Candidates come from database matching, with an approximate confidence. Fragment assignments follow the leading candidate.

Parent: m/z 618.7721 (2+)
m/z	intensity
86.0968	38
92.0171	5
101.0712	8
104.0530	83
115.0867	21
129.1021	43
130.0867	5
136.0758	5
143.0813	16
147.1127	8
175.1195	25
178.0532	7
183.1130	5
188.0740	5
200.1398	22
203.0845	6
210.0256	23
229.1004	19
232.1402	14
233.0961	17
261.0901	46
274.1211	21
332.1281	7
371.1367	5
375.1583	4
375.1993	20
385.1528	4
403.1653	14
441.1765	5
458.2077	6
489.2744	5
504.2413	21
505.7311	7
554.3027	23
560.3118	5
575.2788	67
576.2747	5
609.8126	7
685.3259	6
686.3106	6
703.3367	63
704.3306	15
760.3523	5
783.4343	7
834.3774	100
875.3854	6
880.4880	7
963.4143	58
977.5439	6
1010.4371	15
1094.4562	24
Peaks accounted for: immonium Q (101.07), immonium M (104.05), a2 (115.09), b2 (143.08), y1 (175.12), internal AM (203.08), internal ME-CO (233.10), internal ME (261.09), b3 (274.12), internal AME (332.13), y3 (375.20), b4-H2O (385.15), b4 (403.17), y4 (504.24), y5 (575.28), y6-H2O (685.33), y6-NH3 (686.31), y6 (703.34), y7 (834.38), y8 (963.41), y9 (1094.46)
Leading candidate: AAMEMQAEAER
Conf.: high
Other contenders: n/a
Modified residues: none
Chemical formula: C48H81N15O19S2
Theoretical neutral mass: 1235.5275 Da
Share of listed intensity explained: 66%
Backbone bonds with an ion: 8 of 10
Order not fixed by the main ion series: A9-E10

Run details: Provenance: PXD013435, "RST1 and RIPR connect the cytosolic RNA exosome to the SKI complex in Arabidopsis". This sample is of Arabidopsis thaliana origin. Cleavage enzyme: trypsin. For these measurements the instrument was Q Exactive.